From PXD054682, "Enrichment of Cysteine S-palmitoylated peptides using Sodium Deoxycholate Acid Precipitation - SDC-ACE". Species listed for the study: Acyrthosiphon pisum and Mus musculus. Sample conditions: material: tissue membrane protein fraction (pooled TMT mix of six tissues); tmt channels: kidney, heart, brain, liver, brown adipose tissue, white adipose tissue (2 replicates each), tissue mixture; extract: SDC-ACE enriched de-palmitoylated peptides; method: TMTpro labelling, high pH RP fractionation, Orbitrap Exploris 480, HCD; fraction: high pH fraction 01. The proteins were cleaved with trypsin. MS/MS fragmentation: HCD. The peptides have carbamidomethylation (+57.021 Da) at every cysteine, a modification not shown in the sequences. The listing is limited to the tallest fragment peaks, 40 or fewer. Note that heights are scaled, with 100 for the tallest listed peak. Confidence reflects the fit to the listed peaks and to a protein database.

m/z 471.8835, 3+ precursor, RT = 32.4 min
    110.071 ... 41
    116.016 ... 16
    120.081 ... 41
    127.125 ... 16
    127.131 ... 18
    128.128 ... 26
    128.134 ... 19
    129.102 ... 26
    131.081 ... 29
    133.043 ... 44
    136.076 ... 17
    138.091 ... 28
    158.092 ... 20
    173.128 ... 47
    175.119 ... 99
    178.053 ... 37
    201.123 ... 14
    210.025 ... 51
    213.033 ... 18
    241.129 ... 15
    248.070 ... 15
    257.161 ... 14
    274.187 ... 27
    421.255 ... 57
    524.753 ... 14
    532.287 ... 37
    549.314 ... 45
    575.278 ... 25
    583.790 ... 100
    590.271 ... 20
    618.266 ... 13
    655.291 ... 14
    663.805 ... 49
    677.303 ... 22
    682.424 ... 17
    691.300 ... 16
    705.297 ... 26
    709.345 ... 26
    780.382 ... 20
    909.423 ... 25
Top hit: SCTREACQFVR
Chance of being right: 99%
Modifications: only the fixed ones
Calculated mass: 1412.6289 Da
Precursor error: -0.2 ppm
Cleavages seen: 9 of 10
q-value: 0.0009
Source protein: Palmitoyl thioesterase CPT1C (Cpt1c, Q8BGD5)
Order not shown by the fragments: T3-R4
Ions assigned:
120.081,immonium F
133.043,immonium C(cam)
158.092,y1-NH3
175.119,y1
248.070,b2
257.161,y2-NH3
274.187,y2
421.255,y3
524.753,y8-NH3 2+
532.287,y4-NH3
549.314,y4
575.278,y9-NH3 2+
583.790,y9 2+
655.291,y10-NH3 2+
663.805,y10 2+
677.303,a6
705.297,b6
709.345,y5
780.382,y6
909.423,y7